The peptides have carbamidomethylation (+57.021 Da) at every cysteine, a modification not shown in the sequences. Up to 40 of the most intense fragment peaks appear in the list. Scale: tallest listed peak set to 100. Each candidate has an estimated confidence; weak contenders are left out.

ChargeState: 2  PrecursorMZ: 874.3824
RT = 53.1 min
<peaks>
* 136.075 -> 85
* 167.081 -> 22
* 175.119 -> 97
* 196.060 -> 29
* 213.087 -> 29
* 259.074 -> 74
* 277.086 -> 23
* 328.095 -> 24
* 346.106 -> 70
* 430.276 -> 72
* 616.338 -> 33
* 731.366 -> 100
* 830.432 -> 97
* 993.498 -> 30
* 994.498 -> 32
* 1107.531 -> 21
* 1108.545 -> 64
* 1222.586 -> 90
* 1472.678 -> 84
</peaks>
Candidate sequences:
1) EM(ox)SYNNYVDADAALR (confidence 99%)
PTMs: oxidation on M2
Chemical formula: C73H110N20O28S
Share of listed intensity explained: 71%
Cleavages seen: 8 of 14
Neutral mass: 1746.750 Da
Fragment assignments:
* 136.075 = imm Y
* 175.119 = y1
* 213.087 = b2-64
* 259.074 = b2-18
* 277.086 = b2
* 346.106 = b3-18
* 430.276 = y4
* 616.338 = y6
* 731.366 = y7
* 830.432 = y8
* 993.498 = y9
* 994.498 = y9 isotope
* 1107.531 = y10

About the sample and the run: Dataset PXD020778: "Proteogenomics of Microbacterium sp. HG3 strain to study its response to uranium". The sample originates from Microbacterium sp. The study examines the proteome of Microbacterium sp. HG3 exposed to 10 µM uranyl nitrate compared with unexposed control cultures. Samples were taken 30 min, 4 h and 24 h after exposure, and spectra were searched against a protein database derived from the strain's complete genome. Sample details: strain: HG3. Proteins were proteolysed with trypsin. Acquisition instrument: Q Exactive HF.